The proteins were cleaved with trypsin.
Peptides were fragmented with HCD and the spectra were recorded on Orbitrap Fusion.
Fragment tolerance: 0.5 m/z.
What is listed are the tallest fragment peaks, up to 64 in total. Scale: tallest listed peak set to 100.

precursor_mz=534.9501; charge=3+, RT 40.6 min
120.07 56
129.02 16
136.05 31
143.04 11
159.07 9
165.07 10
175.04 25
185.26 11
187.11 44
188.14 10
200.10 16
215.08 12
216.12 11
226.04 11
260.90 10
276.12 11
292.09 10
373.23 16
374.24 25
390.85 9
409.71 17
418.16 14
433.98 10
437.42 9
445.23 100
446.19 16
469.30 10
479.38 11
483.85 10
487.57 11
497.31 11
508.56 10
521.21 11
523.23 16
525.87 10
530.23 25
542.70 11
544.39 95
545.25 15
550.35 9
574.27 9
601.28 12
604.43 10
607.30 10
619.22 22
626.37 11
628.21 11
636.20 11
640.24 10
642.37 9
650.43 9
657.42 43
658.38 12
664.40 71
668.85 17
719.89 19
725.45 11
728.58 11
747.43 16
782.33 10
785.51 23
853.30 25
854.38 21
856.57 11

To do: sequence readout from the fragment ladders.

From precursor m/z 534.9501 and charge 3+, the neutral mass comes to 1601.828 Da.

y series (read from the C-terminus; start 19.018, water plus a proton):
y1 175.04: +156.02 = R
y3 374.24: +199.20 = a gap consistent with A + K/Q
y4 445.23: +70.99 = A
y5 544.39: +99.16 = V
y6 657.42: +113.03 = L/I
y7 785.51: +128.09 = K/Q
y8 856.57: +71.06 = A
Step from the final y ion to the whole peptide (MH+): 746.27 = an unassigned stretch

Take a proton (1.007) as the start and read the b series from the N-terminus:
b2 143.04: +142.03 = possibly A + A
b 619.22: +476.18 = an unassigned stretch
b 747.43: +128.21 = K/Q

Combined: [142.03][476.18](K/Q)A(K/Q)LVA[199.20]R. These steps give only the mass of each gap. Mass does not tell L from I, so L stands for either.

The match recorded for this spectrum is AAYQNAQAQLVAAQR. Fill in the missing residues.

142.03 = AA (calculated 142.074)
476.18 = YQNA (calculated 476.202)
199.20 = AQ (calculated 199.096)
Whole peptide: calculated 1601.827 Da, measured 1601.828.

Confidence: secure, 99%
Assignments: [(136.05, "imm. Y"), (143.04, "b2"), (175.04, "y1"), (374.24, "y3"), (409.71, "b8^2"), (445.23, "y4"), (446.19, "y4 13C"), (530.23, "b5-H2O or b10^2"), (544.39, "y5"), (545.25, "y5 13C"), (601.28, "b6-H2O"), (619.22, "b6"), (657.42, "y6"), (658.38, "y6 13C"), (747.43, "b7"), (785.51, "y7"), (856.57, "y8")]